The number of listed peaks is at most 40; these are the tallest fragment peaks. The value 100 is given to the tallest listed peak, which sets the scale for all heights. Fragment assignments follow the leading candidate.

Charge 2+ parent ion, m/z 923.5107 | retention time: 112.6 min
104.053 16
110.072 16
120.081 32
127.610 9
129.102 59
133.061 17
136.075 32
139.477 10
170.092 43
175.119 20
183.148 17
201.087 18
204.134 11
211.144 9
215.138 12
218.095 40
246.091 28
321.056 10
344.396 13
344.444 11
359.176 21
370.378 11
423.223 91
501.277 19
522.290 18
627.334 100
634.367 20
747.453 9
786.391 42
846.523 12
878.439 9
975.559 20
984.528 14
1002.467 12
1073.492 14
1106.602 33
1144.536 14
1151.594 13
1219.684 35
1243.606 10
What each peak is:
immonium M: 104.053
immonium H: 110.072
internal PPID: 423.223
internal PPIDV: 522.290
y6: 627.334
b6: 634.367
b7: 747.453
b8: 846.523
b9: 975.559
b10: 1106.602
b11: 1219.684
Best candidate: LHNGLVIVEMLPPIDVS
ID confidence: strong
Other contenders: none found
Precursor error: -0.1 ppm
Matched intensity: 39%
Bonds covered: 6 of 16
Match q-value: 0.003
Source protein: 1-acyl-sn-glycerol-3-phosphate acyltransferase (plsC, P26647)
Location: 191-207
Observed mass: 1845.007 Da
Cleavage: one end was not made by the enzyme
Residues whose order the peaks leave open: L1-V6, P12-S17

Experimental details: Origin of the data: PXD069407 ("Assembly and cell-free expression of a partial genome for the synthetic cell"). Sample details: material: cell-free expression reaction (PURE system); time: 16 h at 37 °C; extract: tryptic digest. Enzyme used for proteolysis: trypsin. Instrument = Q Exactive.